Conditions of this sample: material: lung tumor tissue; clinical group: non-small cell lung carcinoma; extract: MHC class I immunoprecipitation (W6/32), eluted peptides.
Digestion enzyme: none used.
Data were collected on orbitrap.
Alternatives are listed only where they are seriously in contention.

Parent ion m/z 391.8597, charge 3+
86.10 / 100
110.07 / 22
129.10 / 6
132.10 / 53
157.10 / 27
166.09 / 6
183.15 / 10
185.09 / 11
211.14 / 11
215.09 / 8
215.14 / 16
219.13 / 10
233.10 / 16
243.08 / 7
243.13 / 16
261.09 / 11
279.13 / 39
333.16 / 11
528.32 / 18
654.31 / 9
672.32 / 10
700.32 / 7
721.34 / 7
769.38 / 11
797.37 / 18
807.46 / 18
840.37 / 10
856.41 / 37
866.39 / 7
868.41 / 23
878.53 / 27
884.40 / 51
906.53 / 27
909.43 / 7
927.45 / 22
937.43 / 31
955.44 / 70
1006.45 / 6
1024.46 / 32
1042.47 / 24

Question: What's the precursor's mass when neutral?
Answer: That works out to 1172.557 Da: (m/z − 1.00728) × 3.

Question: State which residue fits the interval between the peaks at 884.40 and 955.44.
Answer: Peak-to-peak difference 71.04; matches alanine (A), residue mass 71.04.

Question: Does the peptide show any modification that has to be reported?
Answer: No.

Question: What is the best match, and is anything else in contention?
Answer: SPADHRGYASL 99%

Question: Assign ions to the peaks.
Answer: 86.10 is imm L/I, 110.07 is imm H, 132.10 is y1, 157.10 is a2, 185.09 is b2, 219.13 is y2, 721.34 is b7, 856.41 is a8, 866.39 is b8-H2O, 884.40 is b8, 927.45 is a9, 937.43 is b9-H2O, 955.44 is b9, 1024.46 is b10-H2O, 1042.47 is b10

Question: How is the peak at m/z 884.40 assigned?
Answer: What appears at m/z 884.40 is b8, namely the first 8 residues (SPADHRGY), charge 1+.